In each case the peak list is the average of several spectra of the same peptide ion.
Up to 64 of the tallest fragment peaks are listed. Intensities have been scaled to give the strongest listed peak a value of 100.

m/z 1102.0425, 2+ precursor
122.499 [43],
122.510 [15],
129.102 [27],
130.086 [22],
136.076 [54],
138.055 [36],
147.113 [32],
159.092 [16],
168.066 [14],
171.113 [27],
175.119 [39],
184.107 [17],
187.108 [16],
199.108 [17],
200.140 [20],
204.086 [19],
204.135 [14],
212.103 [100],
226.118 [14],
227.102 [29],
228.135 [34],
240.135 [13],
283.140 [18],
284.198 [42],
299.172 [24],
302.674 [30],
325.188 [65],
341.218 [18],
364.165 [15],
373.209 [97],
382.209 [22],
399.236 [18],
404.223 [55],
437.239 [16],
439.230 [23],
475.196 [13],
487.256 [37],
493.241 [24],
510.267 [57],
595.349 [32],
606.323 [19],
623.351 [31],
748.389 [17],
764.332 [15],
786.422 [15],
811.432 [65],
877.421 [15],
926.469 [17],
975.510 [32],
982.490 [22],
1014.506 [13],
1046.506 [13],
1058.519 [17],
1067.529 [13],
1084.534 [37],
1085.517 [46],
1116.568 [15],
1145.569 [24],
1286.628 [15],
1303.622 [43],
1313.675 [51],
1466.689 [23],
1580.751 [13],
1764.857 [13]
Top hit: [Carbamyl]-APNLGQLYGTYGNPNLNPEK - 95%
Modifications: carbamylation on the N-terminus
Calculated mass: 2202.0705 Da
Bonds covered: 10 of 19
Ion assignments:
  147.113 y1
  373.209 y3
  487.256 y4
  811.432 y7
  982.490 y9
  1145.569 y10
  1303.622 y12
  1466.689 y13
  1764.857 y16
  212.103 b2
  439.230 b4
  1058.519 b10
  129.102 y1-H2O
  130.086 y1-NH3
  184.107 a2
  299.172 internal LGQ
  325.188 internal PNL
  382.209 internal PNLG
  510.267 internal PNLGQ
  623.351 internal PNLGQL
  136.076 immonium Y

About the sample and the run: The sample was sourced from Escherichia coli. Fragmentation by HCD.